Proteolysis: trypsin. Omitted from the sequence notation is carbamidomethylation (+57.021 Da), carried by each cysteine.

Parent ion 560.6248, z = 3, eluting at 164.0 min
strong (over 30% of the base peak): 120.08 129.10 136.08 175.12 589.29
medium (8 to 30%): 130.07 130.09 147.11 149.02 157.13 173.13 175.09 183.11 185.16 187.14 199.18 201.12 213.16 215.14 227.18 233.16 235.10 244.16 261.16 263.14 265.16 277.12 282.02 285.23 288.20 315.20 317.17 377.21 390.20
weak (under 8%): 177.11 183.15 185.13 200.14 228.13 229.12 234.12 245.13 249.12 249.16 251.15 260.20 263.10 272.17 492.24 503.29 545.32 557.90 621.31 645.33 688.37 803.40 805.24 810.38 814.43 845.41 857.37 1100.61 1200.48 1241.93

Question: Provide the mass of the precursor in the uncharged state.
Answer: 1678.853 Da, i.e. (m/z − 1.00728) × 3.

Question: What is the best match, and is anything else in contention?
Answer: IIFELFNDVPDTTR 99%

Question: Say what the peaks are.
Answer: 120.08 imm F, 589.29 y5+, 175.12 y1+, 199.18 a2+, 377.21 y3+, 227.18 b2+, 390.20 int. IFE, 688.37 y6+, 492.24 y4+, 503.29 b4+

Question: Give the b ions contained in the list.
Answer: b2 and b4.

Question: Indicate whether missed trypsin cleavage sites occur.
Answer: Count: 0.

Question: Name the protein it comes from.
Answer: Peptidyl-prolyl cis-trans isomerase (Q26565), residues 19 to 32.